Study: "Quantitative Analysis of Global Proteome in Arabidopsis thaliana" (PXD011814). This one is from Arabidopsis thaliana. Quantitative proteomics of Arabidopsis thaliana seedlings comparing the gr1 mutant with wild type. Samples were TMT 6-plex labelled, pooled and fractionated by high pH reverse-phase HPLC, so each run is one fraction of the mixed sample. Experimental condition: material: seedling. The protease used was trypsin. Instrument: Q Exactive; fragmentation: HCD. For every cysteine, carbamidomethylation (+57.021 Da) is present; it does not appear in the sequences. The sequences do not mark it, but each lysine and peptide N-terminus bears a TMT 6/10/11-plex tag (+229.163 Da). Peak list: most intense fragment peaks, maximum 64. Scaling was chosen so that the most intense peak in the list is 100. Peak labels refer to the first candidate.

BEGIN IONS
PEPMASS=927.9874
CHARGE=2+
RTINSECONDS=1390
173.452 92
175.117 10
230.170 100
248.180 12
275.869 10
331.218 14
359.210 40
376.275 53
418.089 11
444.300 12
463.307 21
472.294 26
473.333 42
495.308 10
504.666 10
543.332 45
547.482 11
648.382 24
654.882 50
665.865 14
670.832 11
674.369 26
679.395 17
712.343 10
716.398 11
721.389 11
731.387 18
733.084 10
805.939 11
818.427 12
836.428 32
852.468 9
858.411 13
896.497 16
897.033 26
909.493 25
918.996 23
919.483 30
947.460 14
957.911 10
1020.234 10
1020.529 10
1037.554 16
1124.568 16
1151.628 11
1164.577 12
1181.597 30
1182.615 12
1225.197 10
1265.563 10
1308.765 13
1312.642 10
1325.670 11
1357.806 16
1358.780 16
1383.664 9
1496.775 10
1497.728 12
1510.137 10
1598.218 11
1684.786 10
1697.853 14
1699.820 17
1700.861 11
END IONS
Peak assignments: [(376.275, "y1"), (463.307, "y2"), (648.382, "y4"), (852.468, "y6"), (909.493, "y7"), (1037.554, "y8"), (1124.568, "y9"), (1181.597, "y10"), (1312.642, "y11"), (1383.664, "y12"), (1496.775, "y13"), (359.210, "b1"), (472.294, "b2"), (543.332, "b3"), (674.369, "b4"), (731.387, "b5"), (818.427, "b6"), (1020.529, "y8-NH3"), (1164.577, "y10-NH3"), (331.218, "a1"), (444.300, "a2"), (918.996, "p-H2O^2"), (919.483, "p-NH3^2"), (230.170, "cleaved tag")]
Putative peptide: ELAMGSQGGFGQSK
How sure: highly likely
PTMs: only the fixed ones; Elemental formula: C74[13C]8H133N19[15N]2O25S; Theoretical neutral mass: 1853.9711 Da; Precursor error: -5.9 ppm; Intensity explained: 47%; Backbone bonds with an ion: 11 of 13; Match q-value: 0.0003; Precursor neutral mass: 1853.960 Da; Order taken from the database: G9-F10, G11-Q12